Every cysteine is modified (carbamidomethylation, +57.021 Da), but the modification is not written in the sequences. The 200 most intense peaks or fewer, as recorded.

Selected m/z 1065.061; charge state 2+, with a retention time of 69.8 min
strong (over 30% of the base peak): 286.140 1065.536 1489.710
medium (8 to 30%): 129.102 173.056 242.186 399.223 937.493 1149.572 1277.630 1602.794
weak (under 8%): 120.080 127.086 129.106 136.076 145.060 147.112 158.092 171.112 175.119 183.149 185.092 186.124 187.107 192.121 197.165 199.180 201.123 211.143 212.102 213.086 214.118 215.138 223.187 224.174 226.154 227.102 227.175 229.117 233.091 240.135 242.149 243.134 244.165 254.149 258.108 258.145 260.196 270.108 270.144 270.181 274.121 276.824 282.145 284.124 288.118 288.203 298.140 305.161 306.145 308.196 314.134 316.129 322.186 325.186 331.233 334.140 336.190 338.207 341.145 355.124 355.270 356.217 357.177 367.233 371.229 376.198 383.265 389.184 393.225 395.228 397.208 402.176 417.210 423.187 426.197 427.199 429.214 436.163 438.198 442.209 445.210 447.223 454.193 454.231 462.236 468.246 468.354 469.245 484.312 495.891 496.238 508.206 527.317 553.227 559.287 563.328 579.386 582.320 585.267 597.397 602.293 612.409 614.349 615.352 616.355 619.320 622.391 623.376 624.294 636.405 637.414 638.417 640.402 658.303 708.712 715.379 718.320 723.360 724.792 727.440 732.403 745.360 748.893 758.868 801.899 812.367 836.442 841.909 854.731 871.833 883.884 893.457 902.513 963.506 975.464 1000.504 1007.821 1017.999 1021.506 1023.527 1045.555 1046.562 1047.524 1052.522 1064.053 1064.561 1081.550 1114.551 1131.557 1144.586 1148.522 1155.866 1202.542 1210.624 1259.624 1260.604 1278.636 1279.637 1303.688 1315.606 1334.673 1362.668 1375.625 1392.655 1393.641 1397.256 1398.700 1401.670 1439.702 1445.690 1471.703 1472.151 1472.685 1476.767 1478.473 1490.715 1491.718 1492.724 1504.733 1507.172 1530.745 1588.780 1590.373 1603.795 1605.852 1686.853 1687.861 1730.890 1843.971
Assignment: (+43.01)-EIIKIPDQPDTLCFQIR 99%
Modified residues: carbamylation on the N-terminus; Molecular formula: C94H153N25O29S; Theoretical neutral mass: 2128.0987 Da; Intensity explained: 52%; Bonds covered: 15 of 16; From protein: Phosphatidylinositol 3,4,5-trisphosphate-dependent Rac exchanger 1 protein (PREX1, Q8TCU6); Position in protein: 708-724; Observed mass: 2128.107 Da; Order not shown by the fragments: F14-Q15
Explained peaks:
y1 175.119
y2 288.203
y4 563.328
y5 723.360
y6 836.442
y7 937.493
y8 1052.522
y9 1149.572
y10 1277.630
y11 1392.655
y12 1489.710
y12^2 745.360
y13 1602.794
y13^2 801.899
y14 1730.890
y15 1843.971
b1 173.056
b2 286.140
b3 399.223
b4 527.317
b5 640.402
y1-17 158.092
y9-18 1131.557
y10-18 1259.624
y10-17 1260.604
y11-17 1375.625
y12-18 1471.703
y12-17 1472.685
b5-18 622.391
b5-17 623.376
b8-17 963.506
a1 145.060
a2 258.145
a3 371.229
a5 612.409
int. IP-28 183.149
int. PD-28 185.092
int. II-28 199.180
int. IP 211.143
int. PD 213.086
int. TL 215.138
int. II 227.175
int. QI 242.149
int. IK 242.186
int. LC 274.121
int. PDT 314.134
int. PDQ 341.145
int. IIK 355.270
int. CFQ 436.163
int. PDQP 438.198
int. IPDQ 454.231
int. IIKI 468.354
int. PDQPD 553.227
Imm-F 120.080
y10+i 1278.636
y10+2i 1279.637
y12+i 1490.715
y12+2i 1491.718
y12+3i 1492.724
y13+i 1603.795

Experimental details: The sample was prepared from Homo sapiens. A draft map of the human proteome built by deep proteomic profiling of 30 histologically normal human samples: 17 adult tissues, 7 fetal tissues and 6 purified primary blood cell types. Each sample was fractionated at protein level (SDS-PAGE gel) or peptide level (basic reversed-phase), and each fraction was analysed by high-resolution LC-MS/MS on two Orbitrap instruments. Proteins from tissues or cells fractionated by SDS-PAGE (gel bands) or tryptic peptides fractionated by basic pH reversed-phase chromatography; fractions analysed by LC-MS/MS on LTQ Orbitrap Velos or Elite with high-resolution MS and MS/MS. The sample: clinical group: histologically normal; time: adult; material: natural killer cells; extract: basic reversed-phase peptide fractionation; method: basic reversed-phase fractionation, LTQ Orbitrap Elite; fraction: 16. Protease for the digest: trypsin. Note that fragmentation was by HCD.